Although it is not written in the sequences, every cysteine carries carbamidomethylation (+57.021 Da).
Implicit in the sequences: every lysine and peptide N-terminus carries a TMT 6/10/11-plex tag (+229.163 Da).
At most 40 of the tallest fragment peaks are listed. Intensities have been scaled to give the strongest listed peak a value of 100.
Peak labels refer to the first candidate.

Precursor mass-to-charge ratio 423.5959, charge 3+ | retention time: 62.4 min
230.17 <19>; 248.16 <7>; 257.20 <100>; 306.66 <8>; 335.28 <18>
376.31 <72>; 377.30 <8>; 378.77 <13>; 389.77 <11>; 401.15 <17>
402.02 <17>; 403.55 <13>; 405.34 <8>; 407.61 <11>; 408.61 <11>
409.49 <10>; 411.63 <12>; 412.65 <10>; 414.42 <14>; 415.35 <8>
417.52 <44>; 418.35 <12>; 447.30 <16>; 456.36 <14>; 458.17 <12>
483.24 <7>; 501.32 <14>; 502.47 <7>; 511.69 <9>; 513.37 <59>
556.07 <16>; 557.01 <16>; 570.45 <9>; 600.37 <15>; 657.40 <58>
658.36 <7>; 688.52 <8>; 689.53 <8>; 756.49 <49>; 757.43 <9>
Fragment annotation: 376.31 y1 +K, 513.37 y2 +H, 335.28 y4(2+) +GV, 501.32 b3 +AEA, 600.37 b4 +V, 657.40 b5 +G, 756.49 b6 +V, 378.77 b6(2+), 447.30 b7(2+) +H, 483.24 b3-H2O, 257.20 y5(3+) or y2(2+), 417.52 p-H2O(3+), 377.30 y1+i, 658.36 b5+i, 757.43 b6+i
Likeliest peptide: AEAVGVHK [very high]
Theoretical neutral mass: 1267.7654 Da; Explained intensity: 63%; Backbone bonds with an ion: 5 of 7; Source protein: Protein ELFN1 (ELFN1, P0C7U0); Organism: Homo sapiens; Precursor neutral mass: 1267.766 Da

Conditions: Sample source (organism): Homo sapiens. The peptides come from proteins digested with trypsin. Spectra were acquired by CID fragmentation; the instrument was Orbitrap Fusion. Fragment masses are of low resolution, good to about 0.5 m/z.